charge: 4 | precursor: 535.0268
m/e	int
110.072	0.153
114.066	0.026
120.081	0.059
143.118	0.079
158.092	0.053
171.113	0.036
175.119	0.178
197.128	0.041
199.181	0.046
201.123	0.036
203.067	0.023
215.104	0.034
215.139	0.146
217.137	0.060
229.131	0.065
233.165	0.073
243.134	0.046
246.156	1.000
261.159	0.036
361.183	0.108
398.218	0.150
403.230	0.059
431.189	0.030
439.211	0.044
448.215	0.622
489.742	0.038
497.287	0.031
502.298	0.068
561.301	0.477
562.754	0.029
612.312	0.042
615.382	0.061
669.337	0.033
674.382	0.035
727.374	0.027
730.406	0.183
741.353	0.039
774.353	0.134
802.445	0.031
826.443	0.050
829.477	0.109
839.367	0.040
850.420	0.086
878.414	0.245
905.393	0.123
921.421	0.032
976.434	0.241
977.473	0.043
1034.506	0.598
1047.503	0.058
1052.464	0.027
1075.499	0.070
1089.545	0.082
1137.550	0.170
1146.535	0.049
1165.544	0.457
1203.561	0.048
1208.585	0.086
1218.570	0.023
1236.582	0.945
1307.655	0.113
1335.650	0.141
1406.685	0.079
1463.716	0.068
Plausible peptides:
* IFHVDEHVGMAVAGLISDAR - 99%
Modifications: none
Molecular formula: C94H149N27O28S
Intensity explained: 76%
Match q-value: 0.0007
Ions assigned:
- 110.072: imm(H)
- 120.081: imm(F)
- 143.118: internal AV-CO
- 158.092: y1-NH3
- 171.113: internal AV
- 175.119: y1
- 201.123: internal IS
- 203.067: internal SD
- 215.104: internal VD
- 229.131: y2-NH3
- 233.165: a2
- 246.156: y2
- 261.159: b2
- 361.183: y3
- 398.218: b3
- 431.189: y4-NH3
- 448.215: y4
- 497.287: b4
- 561.301: y5
- 612.312: b5
- 674.382: y6
- 741.353: b6
- 802.445: y8
- 850.420: a7
- 878.414: b7
- 1034.506: b9
- 1137.550: a10
- 1165.544: b10
- 1208.585: a11
- 1218.570: b11-H2O
- 1236.582: b11
- 1307.655: a12
- 1335.650: b12
- 1406.685: b13
- 1463.716: b14

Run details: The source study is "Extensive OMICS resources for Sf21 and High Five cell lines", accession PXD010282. Species listed for the study: Spodoptera frugiperda and Trichoplusia ni. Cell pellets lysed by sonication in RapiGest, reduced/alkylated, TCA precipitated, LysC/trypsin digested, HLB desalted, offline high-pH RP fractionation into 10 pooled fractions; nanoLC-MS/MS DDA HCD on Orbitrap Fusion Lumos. The enzyme used for digestion was trypsin. The software merged each recognised isotope cluster into one peak at charge 1.